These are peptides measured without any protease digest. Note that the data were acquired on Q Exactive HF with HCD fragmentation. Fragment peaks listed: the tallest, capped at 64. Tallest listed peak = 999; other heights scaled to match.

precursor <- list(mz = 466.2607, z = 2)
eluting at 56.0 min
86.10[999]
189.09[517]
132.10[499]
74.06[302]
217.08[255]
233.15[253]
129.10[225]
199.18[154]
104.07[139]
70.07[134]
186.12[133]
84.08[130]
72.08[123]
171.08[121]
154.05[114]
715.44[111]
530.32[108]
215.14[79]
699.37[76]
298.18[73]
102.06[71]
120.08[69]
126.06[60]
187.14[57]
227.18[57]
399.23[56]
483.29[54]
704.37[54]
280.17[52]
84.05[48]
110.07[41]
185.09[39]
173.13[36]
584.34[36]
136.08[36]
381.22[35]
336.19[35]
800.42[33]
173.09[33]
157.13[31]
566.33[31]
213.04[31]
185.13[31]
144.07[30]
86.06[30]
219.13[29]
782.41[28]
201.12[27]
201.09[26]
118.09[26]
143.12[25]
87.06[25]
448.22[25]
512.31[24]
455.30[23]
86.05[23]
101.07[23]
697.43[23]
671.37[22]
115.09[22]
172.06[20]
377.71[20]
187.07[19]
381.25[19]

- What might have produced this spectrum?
  SEGKPSLTL
Estimated probability: 0.99
Other possibilities: none close

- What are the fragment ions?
  132.10 → y1
233.15 → y2
530.32 → y5
715.44 → y7
217.08 → b2
699.37 → b7
800.42 → b8
215.14 → y2-H2O
512.31 → y5-H2O
697.43 → y7-H2O
782.41 → b8-H2O
189.09 → a2
671.37 → a7
173.13 → internal SL-CO
185.09 → internal PS
186.12 → internal GK
187.07 → internal EG
201.12 → internal SL
280.17 → internal PSL-H2O
298.18 → internal PSL
399.23 → internal PSLT
70.07 → immonium P
74.06 → immonium T
84.05 → immonium E-H2O
84.08 → immonium K-NH3
86.10 → immonium L/I
102.06 → immonium E

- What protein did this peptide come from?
  Protein PRRC2A (PRRC2A, P48634), residues 1271 to 1279.

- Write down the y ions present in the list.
  y1, y2, y5 and y7.

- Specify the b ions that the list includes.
  b2, b7 and b8.

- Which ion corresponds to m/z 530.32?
  Peak m/z 530.32 -> y5: the last 5 residues (PSLTL), charge 1+.